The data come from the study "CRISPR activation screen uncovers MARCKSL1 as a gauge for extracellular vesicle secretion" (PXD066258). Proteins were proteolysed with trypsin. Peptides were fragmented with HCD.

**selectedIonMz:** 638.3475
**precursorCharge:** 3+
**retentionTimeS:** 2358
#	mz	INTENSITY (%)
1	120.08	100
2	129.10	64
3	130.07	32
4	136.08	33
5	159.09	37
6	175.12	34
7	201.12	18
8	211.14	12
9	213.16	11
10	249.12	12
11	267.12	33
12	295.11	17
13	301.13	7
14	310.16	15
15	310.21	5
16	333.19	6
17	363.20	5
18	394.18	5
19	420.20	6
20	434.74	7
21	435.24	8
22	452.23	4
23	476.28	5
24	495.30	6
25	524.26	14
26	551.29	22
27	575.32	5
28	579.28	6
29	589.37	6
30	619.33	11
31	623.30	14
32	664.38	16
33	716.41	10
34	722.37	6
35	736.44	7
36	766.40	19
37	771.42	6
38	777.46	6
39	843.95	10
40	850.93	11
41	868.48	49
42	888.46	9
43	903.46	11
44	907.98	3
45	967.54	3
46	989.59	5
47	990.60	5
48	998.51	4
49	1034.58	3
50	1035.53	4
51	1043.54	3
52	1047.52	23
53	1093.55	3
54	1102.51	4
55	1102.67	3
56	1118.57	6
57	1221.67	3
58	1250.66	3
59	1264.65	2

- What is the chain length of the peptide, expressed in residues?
  Residues: 15.

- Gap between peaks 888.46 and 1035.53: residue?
  The separation is 147.07, consistent with phenylalanine (F) at residue mass 147.07.

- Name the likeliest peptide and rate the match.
  1. VLFREQDFTLIFQTR [very high]

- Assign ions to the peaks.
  [(120.08, "immonium F"), (175.12, "y1"), (213.16, "b2"), (551.29, "y4"), (664.38, "y5"), (777.46, "y6"), (850.93, "y13++"), (888.46, "b7"), (1035.53, "b8"), (1118.57, "b9-H2O"), (1250.66, "y10-H2O")]

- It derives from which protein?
  Ubiquitin carboxyl-terminal hydrolase 19 (USP19, O94966), residues 313 to 327.

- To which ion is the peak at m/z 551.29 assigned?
  m/z 551.29 is labelled y4, which refers to the last 4 residues (FQTR), charge 1+.